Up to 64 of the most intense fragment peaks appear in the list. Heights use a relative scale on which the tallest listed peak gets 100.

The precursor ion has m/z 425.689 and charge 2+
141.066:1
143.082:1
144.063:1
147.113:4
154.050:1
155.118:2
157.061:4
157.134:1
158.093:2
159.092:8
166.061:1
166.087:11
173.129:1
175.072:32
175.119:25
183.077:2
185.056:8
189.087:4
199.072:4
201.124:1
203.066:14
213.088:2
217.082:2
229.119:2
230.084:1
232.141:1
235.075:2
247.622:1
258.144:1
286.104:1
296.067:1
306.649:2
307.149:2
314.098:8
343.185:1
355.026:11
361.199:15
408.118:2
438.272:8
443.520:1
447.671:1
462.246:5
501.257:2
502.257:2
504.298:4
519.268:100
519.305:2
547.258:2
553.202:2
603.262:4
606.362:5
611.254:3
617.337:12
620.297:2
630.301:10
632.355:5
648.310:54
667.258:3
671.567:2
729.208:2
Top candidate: DSEGTWR [99%]
Molecular formula: C35H51N11O14 | Protein match: Eukaryotic translation initiation factor 3 subunit A (Eif3a, P23116) | Position in protein: 894-900
Identified fragments: [(175.119, "y1"), (361.199, "y2"), (462.246, "y3"), (519.268, "y4"), (648.310, "y5"), (203.066, "b2"), (158.093, "y1-NH3"), (501.257, "y4-H2O"), (630.301, "y5-H2O"), (185.056, "b2-H2O"), (314.098, "b3-H2O"), (175.072, "a2"), (189.087, "internal-SE-CO"), (199.072, "internal-SE-H2O"), (217.082, "internal-SE"), (159.092, "imm. W")]

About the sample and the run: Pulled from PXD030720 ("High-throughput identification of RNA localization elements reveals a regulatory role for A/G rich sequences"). The sample under study is from Mus musculus. Sample conditions: material: RNA pull-down eluate from differentiated neuronal cell lysate; extract: desthiobiotinylated RNA affinity purification. Enzymatic digestion was performed using trypsin. MS/MS acquired on Q Exactive HF. Note that fragments of known charge are reported as if singly charged.